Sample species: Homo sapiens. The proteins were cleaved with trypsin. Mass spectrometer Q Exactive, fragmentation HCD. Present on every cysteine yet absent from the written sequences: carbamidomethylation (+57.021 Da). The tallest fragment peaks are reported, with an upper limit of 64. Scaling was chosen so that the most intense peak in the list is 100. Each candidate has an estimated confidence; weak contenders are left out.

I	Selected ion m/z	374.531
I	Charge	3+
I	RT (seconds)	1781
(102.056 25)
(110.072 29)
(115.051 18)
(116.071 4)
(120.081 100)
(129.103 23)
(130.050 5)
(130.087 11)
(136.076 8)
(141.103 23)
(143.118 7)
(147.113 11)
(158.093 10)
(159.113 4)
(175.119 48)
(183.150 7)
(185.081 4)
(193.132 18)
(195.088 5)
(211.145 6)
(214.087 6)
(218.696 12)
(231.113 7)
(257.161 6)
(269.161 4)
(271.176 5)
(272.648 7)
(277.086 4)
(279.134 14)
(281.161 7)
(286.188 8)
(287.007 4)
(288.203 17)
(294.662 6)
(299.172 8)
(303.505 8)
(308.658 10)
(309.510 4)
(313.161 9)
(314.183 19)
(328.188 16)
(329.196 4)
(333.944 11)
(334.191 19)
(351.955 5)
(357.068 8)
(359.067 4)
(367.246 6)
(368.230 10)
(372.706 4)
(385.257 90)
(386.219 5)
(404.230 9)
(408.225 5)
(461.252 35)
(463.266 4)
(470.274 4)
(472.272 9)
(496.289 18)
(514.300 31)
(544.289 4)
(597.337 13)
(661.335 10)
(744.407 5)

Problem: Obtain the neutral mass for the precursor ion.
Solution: Evaluating 3 × (m/z − 1.00728) gives 1120.571 Da.

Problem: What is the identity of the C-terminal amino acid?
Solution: It is arginine (R).

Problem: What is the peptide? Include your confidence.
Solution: K[GG]AFM[Oxidation]EPLR (firm, 99%)

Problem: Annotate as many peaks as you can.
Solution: 120.08: imm. F | 385.26: y3 | 175.12: y1 | 461.25: b3 | 514.30: y4 | 102.06: imm. E | 314.18: b2 | 496.29: y4-H2O | 193.13: y3++ | 288.20: y2 | 597.34: y5-CH4SO | 368.23: y3-NH3 | 661.34: y5 | 158.09: y1-NH3 | 286.19: a2 | 183.15: int PL-CO | 211.15: int PL | 367.25: y3-H2O | 271.18: y2-NH3 | 744.41: y6-CH4SO | 544.29: b4-CH4SO | 277.09: int M[Oxidation]E

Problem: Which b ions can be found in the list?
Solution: b2 and b3.

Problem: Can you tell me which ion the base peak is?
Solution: The ion observed at m/z 120.081 is imm. F. It represents the immonium ion of phenylalanine.

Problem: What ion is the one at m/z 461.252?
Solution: The ion observed at m/z 461.252 is b3. It represents the first 3 residues (KAF), charge 1+.

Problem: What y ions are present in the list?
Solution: y1, y2, y3, y4 and y5.